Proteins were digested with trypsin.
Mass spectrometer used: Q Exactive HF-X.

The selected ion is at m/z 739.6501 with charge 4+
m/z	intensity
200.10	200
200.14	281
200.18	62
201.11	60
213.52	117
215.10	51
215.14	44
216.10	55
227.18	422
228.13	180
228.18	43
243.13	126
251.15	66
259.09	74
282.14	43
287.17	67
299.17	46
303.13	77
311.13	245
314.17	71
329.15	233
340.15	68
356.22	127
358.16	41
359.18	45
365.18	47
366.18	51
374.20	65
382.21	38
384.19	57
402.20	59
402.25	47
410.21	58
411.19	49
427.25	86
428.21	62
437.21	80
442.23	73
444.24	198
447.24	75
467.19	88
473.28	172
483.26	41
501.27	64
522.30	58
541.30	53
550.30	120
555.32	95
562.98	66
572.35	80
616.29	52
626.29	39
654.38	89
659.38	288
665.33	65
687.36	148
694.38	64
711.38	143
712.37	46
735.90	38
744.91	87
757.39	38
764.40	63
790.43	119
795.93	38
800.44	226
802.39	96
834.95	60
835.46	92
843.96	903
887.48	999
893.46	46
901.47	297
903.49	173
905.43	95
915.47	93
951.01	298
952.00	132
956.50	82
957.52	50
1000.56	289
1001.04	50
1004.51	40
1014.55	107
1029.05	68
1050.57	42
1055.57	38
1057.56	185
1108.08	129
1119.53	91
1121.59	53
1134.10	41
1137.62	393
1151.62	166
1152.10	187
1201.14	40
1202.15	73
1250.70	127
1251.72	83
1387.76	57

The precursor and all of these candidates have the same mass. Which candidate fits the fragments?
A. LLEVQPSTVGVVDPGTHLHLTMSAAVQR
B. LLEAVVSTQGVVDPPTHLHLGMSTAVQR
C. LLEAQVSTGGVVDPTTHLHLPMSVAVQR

Answer: C, LLEAQVSTGGVVDPTTHLHLPMSVAVQR.

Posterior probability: 99%
Identified fragments:
402.25: y3 +VQR
473.28: y4 +A
572.35: y5 +V
659.38: y6 +S
790.43: y7 +M
887.48: y8 +P
444.24: y8(2+)
1000.56: y9 +L
1137.62: y10 +H
1250.70: y11 +L
1387.76: y12 +H
694.38: y12(2+)
744.91: y13(2+) +T
843.96: y15(2+) +PT
562.98: y15(3+)
901.47: y16(2+) +D
951.01: y17(2+) +V
1029.05: y19(2+) +GV
1057.56: y20(2+) +G
1108.08: y21(2+) +T
1151.62: y22(2+) +S
1201.14: y23(2+) +V
711.38: y27(4+)
356.22: b3 +LLE
427.25: b4 +A
555.32: b5 +Q
654.38: b6 +V
956.50: b10
1055.57: b11 +V
735.90: y13-18(2+)
834.95: y15-18(2+)
835.46: y15-17(2+)
215.10: internal VD
251.15: internal HL
299.17: internal AQV
303.13: internal STGG
314.17: internal LEA
428.21: internal EAQV
437.21: internal PTTH
442.23: internal LEAQ
550.30: internal PTTHL
687.36: internal PTTHLH